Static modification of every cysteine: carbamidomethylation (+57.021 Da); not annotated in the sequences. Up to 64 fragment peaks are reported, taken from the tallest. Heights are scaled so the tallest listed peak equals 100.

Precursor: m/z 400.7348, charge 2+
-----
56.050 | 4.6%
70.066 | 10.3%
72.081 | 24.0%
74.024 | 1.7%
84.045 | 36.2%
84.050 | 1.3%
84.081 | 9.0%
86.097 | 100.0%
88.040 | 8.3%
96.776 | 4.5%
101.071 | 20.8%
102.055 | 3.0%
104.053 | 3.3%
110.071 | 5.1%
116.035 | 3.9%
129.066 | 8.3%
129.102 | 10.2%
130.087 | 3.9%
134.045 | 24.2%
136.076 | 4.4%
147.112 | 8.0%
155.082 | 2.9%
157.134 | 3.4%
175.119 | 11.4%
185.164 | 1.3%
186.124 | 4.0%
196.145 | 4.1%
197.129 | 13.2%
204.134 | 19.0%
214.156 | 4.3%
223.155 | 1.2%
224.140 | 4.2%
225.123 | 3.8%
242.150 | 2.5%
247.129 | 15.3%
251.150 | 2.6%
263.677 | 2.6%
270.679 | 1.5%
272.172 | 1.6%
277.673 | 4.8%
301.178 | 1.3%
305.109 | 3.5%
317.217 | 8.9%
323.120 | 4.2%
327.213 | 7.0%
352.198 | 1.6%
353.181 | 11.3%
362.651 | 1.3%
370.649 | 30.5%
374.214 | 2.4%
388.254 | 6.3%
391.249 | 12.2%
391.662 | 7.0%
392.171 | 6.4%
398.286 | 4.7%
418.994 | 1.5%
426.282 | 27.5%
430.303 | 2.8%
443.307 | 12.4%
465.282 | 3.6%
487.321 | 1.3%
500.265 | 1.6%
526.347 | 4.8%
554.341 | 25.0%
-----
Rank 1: RLGVQLD (likely, 80%) / other (unlikely, 20%)
Neutral mass: 799.455 Da
Labelled peaks:
-----
56.050 | 4.6% (?)
70.066 | 10.3% (?)
72.081 | 24.0% (Imm-V)
74.024 | 1.7% (?)
84.045 | 36.2% (Imm-Q-17)
84.050 | 1.3% (?)
84.081 | 9.0% (?)
86.097 | 100.0% (Imm-L/I)
88.040 | 8.3% (Imm-D)
96.776 | 4.5% (?)
101.071 | 20.8% (Imm-Q)
102.055 | 3.0% (?)
104.053 | 3.3% (?)
110.071 | 5.1% (?)
116.035 | 3.9% (y1-18)
129.066 | 8.3% (?)
129.102 | 10.2% (?)
130.087 | 3.9% (?)
134.045 | 24.2% (y1)
136.076 | 4.4% (?)
147.112 | 8.0% (?)
155.082 | 2.9% (?)
157.134 | 3.4% (?)
175.119 | 11.4% (?)
185.164 | 1.3% (?)
186.124 | 4.0% (?)
196.145 | 4.1% (?)
197.129 | 13.2% (?)
204.134 | 19.0% (?)
214.156 | 4.3% (?)
223.155 | 1.2% (?)
224.140 | 4.2% (?)
225.123 | 3.8% (?)
242.150 | 2.5% (?)
247.129 | 15.3% (y2)
251.150 | 2.6% (?)
263.677 | 2.6% (?)
270.679 | 1.5% (?)
272.172 | 1.6% (?)
277.673 | 4.8% (b5^2)
301.178 | 1.3% (?)
305.109 | 3.5% (?)
317.217 | 8.9% (?)
323.120 | 4.2% (?)
327.213 | 7.0% (b3)
352.198 | 1.6% (?)
353.181 | 11.3% (?)
362.651 | 1.3% (?)
370.649 | 30.5% (?)
374.214 | 2.4% (?)
388.254 | 6.3% (?)
391.249 | 12.2% (?)
391.662 | 7.0% (?)
392.171 | 6.4% (?)
398.286 | 4.7% (a4)
418.994 | 1.5% (?)
426.282 | 27.5% (b4)
430.303 | 2.8% (?)
443.307 | 12.4% (?)
465.282 | 3.6% (?)
487.321 | 1.3% (?)
500.265 | 1.6% (?)
526.347 | 4.8% (a5)
554.341 | 25.0% (b5)
-----

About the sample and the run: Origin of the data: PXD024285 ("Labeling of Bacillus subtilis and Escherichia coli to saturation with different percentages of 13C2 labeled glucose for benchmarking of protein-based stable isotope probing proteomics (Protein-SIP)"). Species listed for the study: Escherichia coli and Bacillus subtilis subsp. subtilis 6051-HGW. Enzyme: trypsin. Spectra were recorded on Q Exactive Plus using HCD fragmentation.